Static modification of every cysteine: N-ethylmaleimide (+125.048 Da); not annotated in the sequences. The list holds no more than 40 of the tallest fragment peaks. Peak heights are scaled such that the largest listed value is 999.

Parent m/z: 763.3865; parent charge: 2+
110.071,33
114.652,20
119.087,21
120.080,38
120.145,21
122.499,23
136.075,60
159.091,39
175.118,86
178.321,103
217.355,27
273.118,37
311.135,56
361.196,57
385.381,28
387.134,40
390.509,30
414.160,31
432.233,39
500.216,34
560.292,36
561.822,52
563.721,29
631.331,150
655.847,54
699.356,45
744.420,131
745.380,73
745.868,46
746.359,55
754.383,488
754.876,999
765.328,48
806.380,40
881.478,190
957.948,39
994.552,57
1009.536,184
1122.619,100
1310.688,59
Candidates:
* QSGMIQHLAQAWR [0.99]
Theoretical neutral mass: 1524.7620 Da
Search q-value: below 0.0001
Neutral mass: 1524.758 Da
Specificity: one end was not made by the enzyme
Peak identities:
p-NH3++ 754.88
p-H2O++ 754.38
y7 881.48
y8 1009.54
y5 631.33
y6 744.42
y9 1122.62
y1 175.12
y11 1310.69
y2 361.20
y11++ 655.85
y9++ 561.82
b7-NH3 765.33
y12++ 699.36
b4-NH3 387.13
Imm-W 159.09
y3 432.23
b3 273.12
y4 560.29
b5-NH3 500.22
Imm-H 110.07

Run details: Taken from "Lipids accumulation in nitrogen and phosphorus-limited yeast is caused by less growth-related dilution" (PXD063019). Species in the dataset: Yarrowia lipolytica and Rhodotorula toruloides. The sample: strain: IFO0880; material: cells; method: label-free data-dependent acquisition, Orbitrap Fusion Lumos. For digestion, trypsin was used. Fragmented using HCD.